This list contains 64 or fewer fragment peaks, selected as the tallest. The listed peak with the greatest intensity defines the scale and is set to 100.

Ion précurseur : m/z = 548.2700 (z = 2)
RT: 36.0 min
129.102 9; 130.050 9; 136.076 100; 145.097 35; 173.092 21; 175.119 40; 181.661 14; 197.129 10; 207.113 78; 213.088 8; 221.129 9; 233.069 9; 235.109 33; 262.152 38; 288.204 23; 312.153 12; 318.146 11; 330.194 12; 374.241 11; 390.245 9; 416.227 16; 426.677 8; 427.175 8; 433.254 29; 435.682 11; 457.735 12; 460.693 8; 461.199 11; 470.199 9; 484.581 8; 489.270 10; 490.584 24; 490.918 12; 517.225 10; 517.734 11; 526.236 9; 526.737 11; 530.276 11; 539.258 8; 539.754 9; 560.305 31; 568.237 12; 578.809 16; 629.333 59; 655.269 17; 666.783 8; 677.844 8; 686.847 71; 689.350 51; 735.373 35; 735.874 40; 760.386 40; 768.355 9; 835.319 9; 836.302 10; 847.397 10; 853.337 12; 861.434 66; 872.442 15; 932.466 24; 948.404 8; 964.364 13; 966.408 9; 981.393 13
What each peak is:
374.241  y3
489.270  y4
560.305  y5
689.350  y6
760.386  y7
861.434  y8
932.466  y9
235.109  b2
129.102  y1-18
457.735  y9-18^2
318.146  b3-18
207.113  a2
539.754  p-17^2
136.076  Y immonium
Candidates, best first:
1. YATAEADNIK: 99%
Modifications: none
Formula: C47H74N12O18
Monoisotopic mass: 1094.5244 Da
Mass error: +1.0 ppm
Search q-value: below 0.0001
Source protein: PE-PGRS family protein PE25 (PE25, I6X486)
Location: 87-96
Taxon: Mycobacterium tuberculosis
Observed mass: 1094.525 Da

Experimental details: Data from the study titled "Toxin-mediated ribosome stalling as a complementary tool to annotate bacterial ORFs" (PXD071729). Organism(s): Mycobacterium tuberculosis H37Rv. Digested with trypsin. Data were collected on Orbitrap Eclipse.